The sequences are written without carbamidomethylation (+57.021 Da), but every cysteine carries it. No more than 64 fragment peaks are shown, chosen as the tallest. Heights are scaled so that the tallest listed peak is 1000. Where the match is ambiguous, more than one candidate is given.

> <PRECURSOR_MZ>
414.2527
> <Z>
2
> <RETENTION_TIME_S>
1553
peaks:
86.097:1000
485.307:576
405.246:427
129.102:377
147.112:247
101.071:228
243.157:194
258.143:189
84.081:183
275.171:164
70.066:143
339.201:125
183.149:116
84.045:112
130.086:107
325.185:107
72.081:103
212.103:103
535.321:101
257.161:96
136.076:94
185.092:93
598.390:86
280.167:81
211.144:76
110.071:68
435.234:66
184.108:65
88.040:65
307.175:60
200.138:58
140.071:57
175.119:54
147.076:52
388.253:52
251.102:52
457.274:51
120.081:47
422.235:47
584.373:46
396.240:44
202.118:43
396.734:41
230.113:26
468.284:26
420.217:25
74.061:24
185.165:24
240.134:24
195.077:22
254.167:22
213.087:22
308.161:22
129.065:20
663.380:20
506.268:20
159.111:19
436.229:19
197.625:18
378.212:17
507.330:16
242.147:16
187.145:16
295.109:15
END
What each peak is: 86.097 = L/I immonium | 485.307 = y4 | 405.246 = p-18^2 | 129.102 = y1-18 | 147.112 = y1 | 101.071 = a1 | 243.157 = y4^2 | 258.143 = y2-17 | 84.081 = K-17 immonium | 275.171 = y2 | 70.066 = P immonium | 339.201 = int. PIQ | 183.149 = int. LP-28 | 84.045 = Q-17 immonium | 130.086 = y1-17 | 325.185 = b3-18 | 212.103 = b2-18 | 535.321 = b5-18 | 257.161 = y2-18 | 598.390 = y5 | 211.144 = int. LP | 388.253 = y3 | 422.235 = b4-18 | 202.118 = a2 | 230.113 = b2 | 468.284 = y4-17 | 74.061 = T immonium | 213.087 = b2-17 | 663.380 = b6-18 | 242.147 = int. IQ
First choice: QTLPIQK
How sure: 99%
PTMs: none | Elemental formula: C37H66N10O11 | Monoisotopic mass: 826.4913 Da | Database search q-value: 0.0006 | Protein: Xaa-Pro aminopeptidase ApepP (100115136, A0A7M7G1Z4) | Stretches of unproven order: Q1-T2

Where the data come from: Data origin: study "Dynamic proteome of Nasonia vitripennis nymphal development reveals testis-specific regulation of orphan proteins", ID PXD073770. The sample derives from Nasonia vitripennis. Enzyme: trypsin. Measurements were performed with Q Exactive HF as the instrument.